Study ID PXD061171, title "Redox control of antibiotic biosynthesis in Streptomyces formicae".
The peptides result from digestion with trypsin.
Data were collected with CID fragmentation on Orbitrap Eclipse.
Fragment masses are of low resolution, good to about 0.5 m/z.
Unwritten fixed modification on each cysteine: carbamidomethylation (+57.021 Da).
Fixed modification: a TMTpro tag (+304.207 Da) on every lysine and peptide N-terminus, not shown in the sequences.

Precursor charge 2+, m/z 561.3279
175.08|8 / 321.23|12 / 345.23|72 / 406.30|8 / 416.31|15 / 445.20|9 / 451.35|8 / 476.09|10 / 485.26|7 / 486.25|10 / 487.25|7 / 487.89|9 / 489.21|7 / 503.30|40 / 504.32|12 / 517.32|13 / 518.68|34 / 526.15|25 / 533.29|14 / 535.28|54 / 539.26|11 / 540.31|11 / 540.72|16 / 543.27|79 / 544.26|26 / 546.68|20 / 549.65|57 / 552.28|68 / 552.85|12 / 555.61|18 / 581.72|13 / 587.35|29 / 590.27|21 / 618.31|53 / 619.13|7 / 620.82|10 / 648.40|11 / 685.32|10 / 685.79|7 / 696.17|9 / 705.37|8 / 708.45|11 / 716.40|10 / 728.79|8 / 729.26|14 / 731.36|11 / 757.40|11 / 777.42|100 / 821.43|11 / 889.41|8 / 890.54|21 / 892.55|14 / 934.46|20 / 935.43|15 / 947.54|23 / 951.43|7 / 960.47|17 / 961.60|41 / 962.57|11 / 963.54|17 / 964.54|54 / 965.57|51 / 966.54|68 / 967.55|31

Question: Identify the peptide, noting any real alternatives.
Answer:
1) TEIEIGR 99%

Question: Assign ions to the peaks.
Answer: 777.42 b4, 345.23 y3, 552.28 prec-H2O^2+, 535.28 b2, 587.35 y5, 947.54 b6, 890.54 b5, 517.32 b2-H2O, 648.40 b3, 716.40 y6, 406.30 b1, 175.08 y1

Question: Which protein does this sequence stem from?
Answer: Inosine-5'-monophosphate dehydrogenase (KY5_4859, A0A291QED8), residues 18 to 24; the same sequence is also encoded elsewhere (other genes: 1).